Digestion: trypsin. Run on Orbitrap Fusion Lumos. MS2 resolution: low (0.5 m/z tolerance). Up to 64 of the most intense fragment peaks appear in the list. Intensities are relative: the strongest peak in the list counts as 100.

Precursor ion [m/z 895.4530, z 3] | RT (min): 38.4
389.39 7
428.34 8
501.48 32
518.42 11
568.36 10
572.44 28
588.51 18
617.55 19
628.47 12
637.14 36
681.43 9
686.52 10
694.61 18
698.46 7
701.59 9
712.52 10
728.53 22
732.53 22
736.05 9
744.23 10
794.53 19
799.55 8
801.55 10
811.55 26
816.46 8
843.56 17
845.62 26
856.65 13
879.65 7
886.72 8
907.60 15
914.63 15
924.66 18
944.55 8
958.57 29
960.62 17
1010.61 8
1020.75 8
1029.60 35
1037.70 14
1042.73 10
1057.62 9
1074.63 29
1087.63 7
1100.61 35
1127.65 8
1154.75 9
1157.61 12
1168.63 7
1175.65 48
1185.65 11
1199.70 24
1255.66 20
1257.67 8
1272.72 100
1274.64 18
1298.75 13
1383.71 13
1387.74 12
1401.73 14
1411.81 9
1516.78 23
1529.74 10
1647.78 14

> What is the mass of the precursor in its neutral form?
By the relation M = (m/z − 1.00728) × 3, M is 2683.337 Da.

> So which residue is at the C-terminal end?
The residue is arginine (R).

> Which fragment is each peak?
389.39 [y3] | 518.42 [y4] | 588.51 [y10^2+] | 617.55 [y5] | 637.14 [y11^2+] | 701.59 [y12^2+] | 712.52 [b7] | 732.53 [y6] | 794.53 [b8-NH3] | 811.55 [b8] | 845.62 [y7] | 907.60 [b9-NH3] | 924.66 [b9] | 960.62 [y8] | 1020.75 [b10-NH3] | 1037.70 [b10] | 1057.62 [y9-NH3] | 1074.63 [y9] | 1100.61 [y20^2+] | 1168.63 [b11] | 1175.65 [y10] | 1255.66 [b23^2+ or y11-NH3] | 1272.72 [y11] | 1401.73 [y12] | 1516.78 [y13] | 1647.78 [y14]

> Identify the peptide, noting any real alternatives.
LLQEGGNVLLMDEPTNDLDVETLR (prob. 99%)

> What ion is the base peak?
Assignment for m/z 1272.72: y11, i.e. the last 11 residues (PTNDLDVETLR), charge 1+.